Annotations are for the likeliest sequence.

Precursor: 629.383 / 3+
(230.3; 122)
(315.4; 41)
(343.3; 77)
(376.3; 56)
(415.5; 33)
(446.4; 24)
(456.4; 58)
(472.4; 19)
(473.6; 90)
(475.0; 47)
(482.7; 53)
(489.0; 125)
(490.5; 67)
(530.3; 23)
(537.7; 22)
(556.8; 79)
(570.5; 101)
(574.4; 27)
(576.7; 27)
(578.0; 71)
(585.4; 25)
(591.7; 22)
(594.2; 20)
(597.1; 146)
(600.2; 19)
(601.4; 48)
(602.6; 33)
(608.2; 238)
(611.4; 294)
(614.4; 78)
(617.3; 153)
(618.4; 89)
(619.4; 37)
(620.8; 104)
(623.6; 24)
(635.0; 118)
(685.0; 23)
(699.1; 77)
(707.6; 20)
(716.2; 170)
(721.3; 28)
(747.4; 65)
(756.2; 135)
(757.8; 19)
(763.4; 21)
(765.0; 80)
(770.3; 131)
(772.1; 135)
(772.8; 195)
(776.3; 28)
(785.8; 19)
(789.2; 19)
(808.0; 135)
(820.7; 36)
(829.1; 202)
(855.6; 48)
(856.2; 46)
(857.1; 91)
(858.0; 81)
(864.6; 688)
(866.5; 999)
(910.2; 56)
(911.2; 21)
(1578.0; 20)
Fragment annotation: 315.4 is a1; 343.3 is b1; 376.3 is y1; 456.4 is b2; 472.4 is y2-H2O; 489.0 is b4(2+); 490.5 is y2; 570.5 is b5(2+); 623.6 is precursor-H2O(3+); 699.1 is b7(2+); 716.2 is y7(2+); 747.4 is y4; 756.2 is b8(2+); 763.4 is y8-H2O(2+); 772.8 is y8(2+)
Best match: (+229.16)-ILYK(+229.16)YEQNK(+229.16)
P(correct): 99%
Molecular formula: C80[13C]12H147N16[15N]3O22
From protein: Guanine nucleotide-binding protein subunit alpha-11 (GNA11, P29992)
Location: 99-107
Organism: Homo sapiens

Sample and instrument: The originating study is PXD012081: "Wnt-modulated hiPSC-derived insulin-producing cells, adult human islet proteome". This sample is of Homo sapiens origin. Recorded for this sample: run type: fraction series; material: hiPSC-derived pancreatic endocrine cells and adult pancreatic islets (mixed in TMT pool); extract: basic pH reversed-phase peptide fraction. Protein digestion was performed with trypsin. Acquired on Orbitrap Fusion with CID. MS2 resolution: low (0.5 m/z tolerance).